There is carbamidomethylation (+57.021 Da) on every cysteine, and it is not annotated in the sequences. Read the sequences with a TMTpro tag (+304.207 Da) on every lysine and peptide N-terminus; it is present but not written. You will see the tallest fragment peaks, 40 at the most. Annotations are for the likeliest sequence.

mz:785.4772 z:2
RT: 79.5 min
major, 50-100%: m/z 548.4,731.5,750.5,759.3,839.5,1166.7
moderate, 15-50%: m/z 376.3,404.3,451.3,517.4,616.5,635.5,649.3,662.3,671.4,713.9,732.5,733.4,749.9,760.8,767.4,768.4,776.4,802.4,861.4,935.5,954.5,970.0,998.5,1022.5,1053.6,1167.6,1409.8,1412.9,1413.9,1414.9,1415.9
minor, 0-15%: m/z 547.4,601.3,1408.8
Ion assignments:
mz,ion
376.3,a1
404.3,b1
451.3,y1
517.4,b2
548.4,y2
616.5,b3
635.5,y3
731.5,b4
732.5,b4 isotope
776.4,precursor-18^2+
839.5,y5
935.5,b6
954.5,y6
1022.5,b7
1053.6,y7
1166.7,y8
1167.6,y8 isotope
Candidate peptides:
* VLVDGFSPK (0.99)
Mods: only the fixed ones; Formula: C61[13C]14H122N12[15N]4O19; Theoretical neutral mass: 1568.9423 Da; Precursor error: -1.6 ppm; Bonds covered: 7 of 8; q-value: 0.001; From protein: Maltose operon transcriptional repressor MalR, LacI family (KY5_2227, A0A291Q6X8); Location: 153-161; Taxon: Streptomyces formicae; Observed mass: 1568.940 Da

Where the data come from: Sample origin: Streptomyces formicae. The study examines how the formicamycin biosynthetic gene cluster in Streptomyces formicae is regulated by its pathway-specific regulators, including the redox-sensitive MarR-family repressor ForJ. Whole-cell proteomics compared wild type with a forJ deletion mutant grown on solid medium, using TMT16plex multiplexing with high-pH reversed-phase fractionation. Conditions of this sample: material: whole-cell biomass; medium: SFM agar; time: 5 days growth. Enzyme: trypsin. Instrument: Orbitrap Eclipse, CID. Fragment masses are of low resolution, good to about 0.5 m/z.